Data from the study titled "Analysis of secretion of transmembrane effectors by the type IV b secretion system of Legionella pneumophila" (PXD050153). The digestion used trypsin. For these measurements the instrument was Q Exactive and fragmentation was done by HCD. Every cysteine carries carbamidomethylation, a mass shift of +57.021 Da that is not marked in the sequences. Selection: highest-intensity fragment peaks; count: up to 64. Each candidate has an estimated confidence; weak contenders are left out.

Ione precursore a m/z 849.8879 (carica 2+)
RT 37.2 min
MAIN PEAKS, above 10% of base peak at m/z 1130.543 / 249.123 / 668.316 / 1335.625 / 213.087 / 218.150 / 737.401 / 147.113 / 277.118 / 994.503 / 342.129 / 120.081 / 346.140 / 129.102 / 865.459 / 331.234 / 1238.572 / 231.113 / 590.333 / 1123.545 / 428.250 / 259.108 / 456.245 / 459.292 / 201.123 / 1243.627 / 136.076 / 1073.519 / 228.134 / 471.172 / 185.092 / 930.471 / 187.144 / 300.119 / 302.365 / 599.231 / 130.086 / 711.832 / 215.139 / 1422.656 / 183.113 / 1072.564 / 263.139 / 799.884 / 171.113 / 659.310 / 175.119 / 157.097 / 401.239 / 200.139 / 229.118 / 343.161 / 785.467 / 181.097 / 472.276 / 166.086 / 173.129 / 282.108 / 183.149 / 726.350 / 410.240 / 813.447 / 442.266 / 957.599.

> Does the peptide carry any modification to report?
No modification to report.

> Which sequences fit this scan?
EFSPDEEQFMQLAK
Conf.: very high, 99%
Also possible: none close

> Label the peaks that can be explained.
147.113 y1; 218.150 y2; 331.234 y3; 459.292 y4; 590.333 y5; 737.401 y6; 865.459 y7; 994.503 y8; 1123.545 y9; 1238.572 y10; 1335.625 y11; 668.316 y11++; 1422.656 y12; 711.832 y12++; 277.118 b2; 129.102 y1-H2O; 130.086 y1-NH3; 200.139 y2-H2O; 201.123 y2-NH3; 442.266 y4-NH3; 659.310 y11-H2O++; 259.108 b2-H2O; 346.140 b3-H2O; 249.123 a2; 157.097 int. SP-CO; 185.092 int. SP; 213.087 int. PD; 282.108 int. SPD-H2O; 300.119 int. SPD; 342.129 int. PDE; 471.172 int. PDEE; 599.231 int. PDEEQ; 120.081 imm. F

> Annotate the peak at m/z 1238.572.
The peak at m/z 1238.572 comes from y10, that is, the last 10 residues (DEEQFMQLAK), charge 1+.

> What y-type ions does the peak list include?
y1, y2, y3, y4, y5, y6, y7, y8, y9, y10, y11 and y12.

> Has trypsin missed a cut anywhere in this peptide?
No, none.